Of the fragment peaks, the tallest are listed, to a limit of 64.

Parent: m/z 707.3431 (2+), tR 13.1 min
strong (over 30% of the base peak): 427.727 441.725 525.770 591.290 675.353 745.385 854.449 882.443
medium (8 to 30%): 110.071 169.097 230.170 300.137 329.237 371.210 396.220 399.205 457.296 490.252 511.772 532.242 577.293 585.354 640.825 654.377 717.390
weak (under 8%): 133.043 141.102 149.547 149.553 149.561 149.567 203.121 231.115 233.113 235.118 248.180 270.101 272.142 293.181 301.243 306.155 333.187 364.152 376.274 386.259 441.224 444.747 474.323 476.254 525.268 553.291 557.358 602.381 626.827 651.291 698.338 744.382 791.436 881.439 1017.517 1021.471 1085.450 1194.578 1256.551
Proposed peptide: (+229.16)-VGAQC(+57.02)HPAMVD [firm]
Modified residues: a TMT 6/10/11-plex tag on the N-terminus and carbamidomethylation on C5 | Mass error: -1.9 ppm | Explained intensity: 73% | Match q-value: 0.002 | Species: Chaetomium thermophilum | Neutral mass: 1412.672 Da | Cleavage: one end was not made by the enzyme | Order taken from the database: none
Ions assigned: y2 at 233.113, y3 at 364.152, y5 at 532.242, y10 at 1085.450, b1 at 329.237, b2 at 386.259, b3 at 457.296, b4 at 585.354, b5 at 745.385, b6 at 882.443, b6++ at 441.725, b7++ at 490.252, b8++ at 525.770, b9++ at 591.290, b10++ at 640.825, y6-H2O at 651.291, a1 at 301.243, a4 at 557.358, a5 at 717.390, a6 at 854.449, prec-H2O++ at 698.338, internal PA-CO at 141.102, internal PA at 169.097, internal MV-CO at 203.121, internal MV at 231.115, internal HP at 235.118, internal PAM at 300.137, internal HPA at 306.155, internal PAMV at 399.205, H immonium at 110.071, C(cam) immonium at 133.043, intact tag at 230.170

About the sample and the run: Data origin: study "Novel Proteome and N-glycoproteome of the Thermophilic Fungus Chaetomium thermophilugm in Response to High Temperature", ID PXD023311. Sample organism: Thermochaetoides thermophila. Experimental condition: strain: CGMCC 3.17990; material: mycelium; medium: CCM medium; time: 3 days growth; temperature: 30, 50 and 55 °C mixed in one TMT set; fraction: 9. The proteins underwent trypsin digestion. The mass spectrometer used was Q Exactive Plus, with HCD as the fragmentation method.